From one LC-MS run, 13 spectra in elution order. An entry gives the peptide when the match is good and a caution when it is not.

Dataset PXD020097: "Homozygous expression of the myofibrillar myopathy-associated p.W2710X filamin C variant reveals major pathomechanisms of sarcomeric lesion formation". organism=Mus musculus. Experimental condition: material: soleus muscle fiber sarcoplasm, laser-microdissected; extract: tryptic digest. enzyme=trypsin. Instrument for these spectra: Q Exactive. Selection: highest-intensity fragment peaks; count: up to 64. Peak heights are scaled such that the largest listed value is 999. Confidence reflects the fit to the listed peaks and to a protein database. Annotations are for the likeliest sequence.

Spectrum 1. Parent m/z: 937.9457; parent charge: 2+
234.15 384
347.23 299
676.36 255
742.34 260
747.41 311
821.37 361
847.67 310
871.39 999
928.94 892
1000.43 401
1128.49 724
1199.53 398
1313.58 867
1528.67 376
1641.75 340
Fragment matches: y2 = 234.15; y3 = 347.23; y6 = 676.36; y7 = 747.41; b6 = 742.34; b7 = 871.39; b8 = 1000.43; b9 = 1128.49; b10 = 1199.53; b11 = 1313.58; b13 = 1528.67; b14 = 1641.75; b14(2+) = 821.37; p-H2O(2+) = 928.94
Suggested sequence: (cam)-RQAEEAEEQANTNLSK
Confidence in the match: 55%
Could also be: RQAEE(cam)AEEQANTNLSK (confidence 5%); RQAE(cam)EAEEQANTNLSK (confidence 5%); anything else (confidence 35%)
Same sequence; the site is what is uncertain.

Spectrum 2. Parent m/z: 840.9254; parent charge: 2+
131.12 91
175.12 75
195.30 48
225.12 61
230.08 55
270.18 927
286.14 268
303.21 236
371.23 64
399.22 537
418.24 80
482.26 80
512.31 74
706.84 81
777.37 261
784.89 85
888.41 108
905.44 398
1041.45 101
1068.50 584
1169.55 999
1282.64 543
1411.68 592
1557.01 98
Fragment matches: y2 = 303.21; y3 = 418.24; y6 = 777.37; y7 = 905.44; y8 = 1068.50; y9 = 1169.55; y10 = 1282.64; y11 = 1411.68; b2 = 270.18; b3 = 399.22; b4 = 512.31; y7-NH3 = 888.41; a3 = 371.23; int. K(fo)E = 286.14
Suggested sequence: IK(fo)ELTYQTEEDRK
Confidence in the match: 65%
Could also be: (fo)-IKELTYQTEEDRK (confidence 25%)
Same sequence; the site is what is uncertain.
Source protein: Myosin-7 (Myh7, Q91Z83)

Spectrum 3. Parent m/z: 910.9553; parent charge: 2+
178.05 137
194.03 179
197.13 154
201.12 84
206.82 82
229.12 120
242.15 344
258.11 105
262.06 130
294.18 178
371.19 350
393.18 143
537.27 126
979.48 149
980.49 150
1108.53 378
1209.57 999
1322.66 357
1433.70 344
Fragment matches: y2 = 294.18; y4 = 537.27; y7 = 979.48; y8 = 1108.53; y9 = 1209.57; y10 = 1322.66; b3 = 242.15; b4 = 371.19; y11-NH3 = 1433.70; int. VE-CO = 201.12; int. VE = 229.12; int. EQ = 258.11; y7+i = 980.49
Suggested sequence: AAVEQLTEEQK(cam)NEFK
Confidence in the match: 35%
Could also be: AAVEQLTEE(cam)QKNEFK (confidence 35%); anything else (confidence 30%)
Same sequence; the site is what is uncertain.

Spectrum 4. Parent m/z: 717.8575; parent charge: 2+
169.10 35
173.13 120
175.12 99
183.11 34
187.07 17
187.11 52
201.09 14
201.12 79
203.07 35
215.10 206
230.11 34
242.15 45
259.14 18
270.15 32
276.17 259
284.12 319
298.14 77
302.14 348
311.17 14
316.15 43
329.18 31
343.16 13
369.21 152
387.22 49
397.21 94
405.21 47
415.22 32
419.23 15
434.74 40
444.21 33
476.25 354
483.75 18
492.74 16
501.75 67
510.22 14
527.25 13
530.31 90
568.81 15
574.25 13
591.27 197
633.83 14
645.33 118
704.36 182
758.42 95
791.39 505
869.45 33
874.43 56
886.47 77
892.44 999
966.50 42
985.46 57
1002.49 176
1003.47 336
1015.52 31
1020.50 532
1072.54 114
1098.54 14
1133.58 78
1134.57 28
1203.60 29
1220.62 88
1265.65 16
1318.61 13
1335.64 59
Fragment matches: y1 = 175.12; y2 = 276.17; y3 = 405.21; y4 = 476.25; y5 = 591.27; y6 = 704.36; y7 = 791.39; y8 = 892.44; y9 = 1020.50; y10 = 1133.58; y11 = 1220.62; y12 = 1335.64; b2 = 215.10; b3 = 302.14; b4 = 415.22; y2-NH3 = 259.14; y5-NH3 = 574.25; y8-H2O = 874.43; y9-H2O = 1002.49; y9-NH3 = 1003.47; y9-H2O(2+) = 501.75; y11-NH3 = 1203.60; y12-NH3 = 1318.61; b3-H2O = 284.12; b4-H2O = 397.21; a2 = 187.11; a4 = 387.22; int. SL-CO = 173.13; int. SL-H2O = 183.11; int. DA = 187.07; int. AE = 201.09; int. SL = 201.12; int. DS = 203.07; int. QT = 230.11; int. LQ = 242.15; int. DSL-H2O = 298.14; int. SLQ-H2O = 311.17; int. DSL = 316.15; int. SLQ = 329.18; int. DSLQ = 444.21
Suggested sequence: VDSLQTSLDAETR
Confidence in the match: 99%
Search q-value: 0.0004

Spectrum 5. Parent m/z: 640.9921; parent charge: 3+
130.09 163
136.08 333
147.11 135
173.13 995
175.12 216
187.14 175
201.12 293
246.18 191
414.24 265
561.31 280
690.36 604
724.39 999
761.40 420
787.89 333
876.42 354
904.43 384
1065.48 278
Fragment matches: y1 = 147.11; y2 = 246.18; y3(2+) = 173.13; b3 = 414.24; b4 = 561.31; b5 = 690.36; b6 = 761.40; b7 = 876.42; y1-NH3 = 130.09; int. VT = 201.12
Suggested sequence: (cam)-RVTFEADENENITVVK
Confidence in the match: 75%
Could also be: anything else (confidence 25%)

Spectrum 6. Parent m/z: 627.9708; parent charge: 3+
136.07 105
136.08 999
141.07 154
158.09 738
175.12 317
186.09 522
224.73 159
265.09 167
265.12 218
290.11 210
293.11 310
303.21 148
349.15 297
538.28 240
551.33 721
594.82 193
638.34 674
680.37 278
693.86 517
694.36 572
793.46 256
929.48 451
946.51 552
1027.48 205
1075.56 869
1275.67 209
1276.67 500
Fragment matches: y1 = 175.12; y2 = 303.21; y4 = 551.33; y5 = 680.37; y6 = 793.46; y7 = 946.51; y8 = 1075.56; y8(2+) = 538.28; y9(2+) = 594.82; y10 = 1275.67; y10(2+) = 638.34; b2 = 186.09; b3 = 349.15; y7-NH3 = 929.48; y11-H2O(2+) = 693.86; a2 = 158.09; int. YE-CO = 265.12; int. YE = 293.11; imm(Y) = 136.08; y11-H2O(2+)+i = 694.36
Suggested sequence: NAYEESLEH(ox)LETFKR
Confidence in the match: 90%
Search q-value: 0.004

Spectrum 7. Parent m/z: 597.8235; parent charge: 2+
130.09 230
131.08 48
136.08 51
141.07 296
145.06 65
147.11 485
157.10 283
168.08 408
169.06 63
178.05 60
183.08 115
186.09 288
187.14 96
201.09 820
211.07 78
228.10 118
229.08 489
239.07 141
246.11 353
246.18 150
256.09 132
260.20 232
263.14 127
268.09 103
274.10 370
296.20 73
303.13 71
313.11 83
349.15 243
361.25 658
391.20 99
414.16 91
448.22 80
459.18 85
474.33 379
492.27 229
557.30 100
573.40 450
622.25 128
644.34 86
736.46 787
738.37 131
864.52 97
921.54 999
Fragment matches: y1 = 147.11; y2 = 260.20; y3 = 361.25; y4 = 474.33; y5 = 573.40; y6 = 736.46; y7 = 864.52; y8 = 921.54; b2 = 274.10; b4 = 459.18; b5 = 622.25; y1-NH3 = 130.09; b2-H2O = 256.09; b3-H2O = 313.11; a1 = 145.06; a2 = 246.11; a3 = 303.13; int. GQ = 186.09; int. YV = 263.14; int. GQY = 349.15; int. QYV = 391.20; int. GQYV = 448.22; imm(Y) = 136.08
Suggested sequence: (cam)-DTGQYVLTLK
Confidence in the match: 65%
Could also be: D(cam)TGQYVLTLK (confidence 5%); anything else (confidence 30%)
Same sequence; the site is what is uncertain.

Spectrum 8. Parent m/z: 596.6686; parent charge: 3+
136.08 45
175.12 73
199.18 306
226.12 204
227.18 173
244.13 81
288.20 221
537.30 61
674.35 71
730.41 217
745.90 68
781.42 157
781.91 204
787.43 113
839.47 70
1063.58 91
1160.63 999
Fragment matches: y1 = 175.12; y2 = 288.20; y5 = 674.35; y6 = 787.43; y8 = 1063.58; y9 = 1160.63; y12(2+) = 745.90; y13(2+) = 781.42; b2 = 227.18; a2 = 199.18; int. DK = 244.13; imm(Y) = 136.08; y13(2+)+i = 781.91
Suggested sequence: ILASDKPYILAE(cam)ELR
Confidence in the match: 35%
Could also be: ILASDKPYILAEE(cam)LR (confidence 35%); anything else (confidence 30%)
Same sequence; the site is what is uncertain.

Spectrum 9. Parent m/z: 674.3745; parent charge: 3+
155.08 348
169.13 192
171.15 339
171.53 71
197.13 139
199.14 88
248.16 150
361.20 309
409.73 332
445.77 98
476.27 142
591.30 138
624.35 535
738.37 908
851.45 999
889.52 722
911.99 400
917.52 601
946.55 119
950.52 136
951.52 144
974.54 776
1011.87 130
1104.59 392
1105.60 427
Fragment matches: y2 = 248.16; y4 = 476.27; y5 = 591.30; y6 = 738.37; y7 = 851.45; y8 = 950.52; y10 = 1104.59; y17(2+) = 911.99; b2 = 199.14; b6 = 624.35; b7(2+) = 361.20; b8(2+) = 409.73; b9 = 917.52; b10 = 974.54; a2 = 171.15; a9 = 889.52; a10 = 946.55; int. PG = 155.08; int. PV-CO = 169.13; int. PV = 197.13; y8+i = 951.52; y10+i = 1105.60
Suggested sequence: VVDRPGPPVGPVIFDEVTK
Confidence in the match: 99%
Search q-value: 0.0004
Source protein: Titin (Ttn, A2ASS6)

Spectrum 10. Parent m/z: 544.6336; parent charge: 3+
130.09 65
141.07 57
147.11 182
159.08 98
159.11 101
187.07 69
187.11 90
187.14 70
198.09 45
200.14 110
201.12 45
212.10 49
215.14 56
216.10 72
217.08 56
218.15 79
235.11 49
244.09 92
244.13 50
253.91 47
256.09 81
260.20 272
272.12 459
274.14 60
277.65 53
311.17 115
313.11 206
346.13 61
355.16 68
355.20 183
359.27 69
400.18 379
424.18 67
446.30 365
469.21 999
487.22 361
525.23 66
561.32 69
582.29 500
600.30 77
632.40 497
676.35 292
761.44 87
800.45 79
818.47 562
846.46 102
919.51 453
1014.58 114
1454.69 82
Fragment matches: y1 = 147.11; y2 = 260.20; y3 = 359.27; y4 = 446.30; y6 = 632.40; y7 = 761.44; y8 = 818.47; y9 = 919.51; b2 = 272.12; b3 = 400.18; b4 = 487.22; b5 = 600.30; y1-NH3 = 130.09; y4-NH3(2+) = 215.14; y8-H2O = 800.45; y10-H2O = 1014.58; b4-H2O = 469.21; b5-H2O = 582.29; a2 = 244.13; int. TG-H2O = 141.07; int. TG = 159.08; int. SV-CO = 159.11; int. GE = 187.07; int. SV = 187.11; int. QS-H2O = 198.09; int. SI = 201.12; int. QS = 216.10; int. ES = 217.08; int. DQ = 244.09; int. SVS = 274.14
Suggested sequence: (cam)-VDQSILTGESVSVIK
Confidence in the match: 75%
Could also be: anything else (confidence 25%)

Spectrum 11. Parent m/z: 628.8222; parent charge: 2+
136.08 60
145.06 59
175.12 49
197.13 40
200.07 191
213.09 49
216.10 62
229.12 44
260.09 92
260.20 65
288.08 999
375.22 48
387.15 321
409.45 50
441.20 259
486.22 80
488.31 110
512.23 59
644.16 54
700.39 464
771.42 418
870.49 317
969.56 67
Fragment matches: y2 = 260.20; y3 = 375.22; y4 = 488.31; y6 = 700.39; y7 = 771.42; y8 = 870.49; y9 = 969.56; b2 = 288.08; b3 = 387.15; b4 = 486.22; a1 = 145.06; a2 = 260.09; int. PD = 213.09; int. DL = 229.12; int. PDLD = 441.20
Suggested sequence: (cam)-DDVVAPDLDLK
Confidence in the match: 70%
Could also be: anything else (confidence 30%)

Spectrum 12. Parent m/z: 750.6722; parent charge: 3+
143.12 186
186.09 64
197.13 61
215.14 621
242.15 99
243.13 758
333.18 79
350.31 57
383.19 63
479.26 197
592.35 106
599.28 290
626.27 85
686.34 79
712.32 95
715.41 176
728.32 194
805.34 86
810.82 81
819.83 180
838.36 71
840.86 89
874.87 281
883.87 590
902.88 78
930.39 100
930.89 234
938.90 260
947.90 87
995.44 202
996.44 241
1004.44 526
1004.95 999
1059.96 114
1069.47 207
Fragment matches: y3 = 333.18; y5 = 599.28; y6 = 728.32; y16(2+) = 883.87; y17(2+) = 947.90; y18(2+) = 1004.44; b2 = 243.13; y16-H2O(2+) = 874.87; y17-H2O(2+) = 938.90; y18-H2O(2+) = 995.44; y19-H2O(2+) = 1059.96; a2 = 215.14; int. LQ = 242.15; y18(2+)+i = 1004.95
Suggested sequence: LELQSALEEAEASLEHEEGK with a calcium ion in place of two protons (+37.947 Da); the site is not settled
Confidence in the match: 40%
Could also be: anything else (confidence 60%)

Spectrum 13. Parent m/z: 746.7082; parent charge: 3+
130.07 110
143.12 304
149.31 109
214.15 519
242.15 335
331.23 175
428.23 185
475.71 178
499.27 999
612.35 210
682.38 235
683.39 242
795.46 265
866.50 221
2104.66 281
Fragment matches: y3 = 331.23; y6 = 682.38; y7 = 795.46; y8 = 866.50; b2 = 242.15; b3 = 428.23; b4 = 499.27; b5 = 612.35; a1 = 143.12; a2 = 214.15
Suggested sequence: (cam)-LAWALIEDNC(cam)EALSYTAIK
Confidence in the match: 40%
Could also be: anything else (confidence 60%)